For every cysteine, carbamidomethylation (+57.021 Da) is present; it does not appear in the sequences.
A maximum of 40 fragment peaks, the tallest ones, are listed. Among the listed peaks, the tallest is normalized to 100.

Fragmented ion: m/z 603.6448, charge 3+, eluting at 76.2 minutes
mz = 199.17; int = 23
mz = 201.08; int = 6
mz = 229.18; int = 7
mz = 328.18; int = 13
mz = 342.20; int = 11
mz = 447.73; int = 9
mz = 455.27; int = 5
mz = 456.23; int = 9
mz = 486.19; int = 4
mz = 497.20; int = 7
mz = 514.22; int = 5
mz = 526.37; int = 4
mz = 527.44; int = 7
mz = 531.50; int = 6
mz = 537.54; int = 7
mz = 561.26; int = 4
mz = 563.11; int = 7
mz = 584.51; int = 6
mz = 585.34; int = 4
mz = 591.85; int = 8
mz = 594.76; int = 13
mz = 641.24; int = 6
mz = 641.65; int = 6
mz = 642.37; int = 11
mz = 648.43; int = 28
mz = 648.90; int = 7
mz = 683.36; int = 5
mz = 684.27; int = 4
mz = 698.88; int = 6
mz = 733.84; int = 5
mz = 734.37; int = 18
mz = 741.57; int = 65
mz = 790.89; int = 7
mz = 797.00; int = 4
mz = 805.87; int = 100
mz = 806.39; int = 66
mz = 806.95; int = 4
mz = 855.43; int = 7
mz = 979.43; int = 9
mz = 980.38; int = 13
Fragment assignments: 199.17 b2 | 328.18 b3 | 342.20 y3-NH3 | 447.73 y8^2 | 456.23 y4 | 514.22 b4 | 527.44 y5 | 561.26 y10^2 | 648.43 y12^2 | 741.57 y13^2 | 797.00 y14-H2O^2 | 805.87 y14^2 | 855.43 y15^2
Leading candidate: VVEWSSQVTEHAPALR (near certain)
Formula: C80H125N23O25 | Mass error: -5.0 ppm | Share of listed intensity explained: 53% | Protein: Uncharacterized protein (AB1Y20_012749, A0AB34IIR4) | Position in protein: 272-287 | Organism: Prymnesium parvum | Observed mass: 1807.913 Da

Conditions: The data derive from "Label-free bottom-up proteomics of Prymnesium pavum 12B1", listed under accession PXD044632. The specimen is from Prymnesium parvum. Conditions of this sample: strain: 12B1; material: lyophilized cell pellet; extract: tryptic peptides (urea/SDS lysate). Proteolysis was carried out with trypsin. Fragmentation: CID; instrument: Orbitrap Fusion. The fragment scans are low resolution (about ±0.5 m/z).